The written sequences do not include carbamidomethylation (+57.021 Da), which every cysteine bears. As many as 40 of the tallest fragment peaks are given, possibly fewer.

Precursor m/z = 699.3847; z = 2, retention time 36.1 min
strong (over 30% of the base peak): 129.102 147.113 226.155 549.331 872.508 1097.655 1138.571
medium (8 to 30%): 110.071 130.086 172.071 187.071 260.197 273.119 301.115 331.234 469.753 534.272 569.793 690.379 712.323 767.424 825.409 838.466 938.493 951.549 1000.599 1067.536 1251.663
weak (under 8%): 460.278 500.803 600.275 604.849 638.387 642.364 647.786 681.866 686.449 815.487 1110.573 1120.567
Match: GGGEPKGELLEAIK (firm)
Mods: none; Monoisotopic mass: 1396.7562 Da; Mass error: -1.0 ppm; Neutral mass: 1396.755 Da; Residues whose order the peaks leave open: none
Peaks accounted for: 147.113: y1; 260.197: y2; 331.234: y3; 460.278: y4; 686.449: y6; 815.487: y7; 872.508: y8; 1000.599: y9; 500.803: y9(2+); 1097.655: y10; 549.331: y10(2+); 642.364: y12(2+); 172.071: b3; 301.115: b4; 712.323: b8; 825.409: b9; 938.493: b10; 469.753: b10(2+); 1067.536: b11; 534.272: b11(2+); 1138.571: b12; 569.793: b12(2+); 1251.663: b13; 129.102: y1-H2O; 130.086: y1-NH3; 604.849: y11-H2O(2+); 1120.567: b12-H2O; 273.119: a4; 1110.573: a12; 690.379: precursor-H2O(2+); 187.071: int GE; 226.155: int PK; 638.387: int PKGELL

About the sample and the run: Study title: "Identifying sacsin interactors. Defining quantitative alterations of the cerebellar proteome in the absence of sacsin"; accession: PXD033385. Species in the dataset: Homo sapiens and Mus musculus. Conditions of this sample: strain: C57BL/6; material: cerebellum; genotype: Sacs knockout; extract: whole tissue lysate (8 M urea); method: Orbitrap Exploris 480. Proteins were digested with trypsin. Precursor fragmentation: HCD.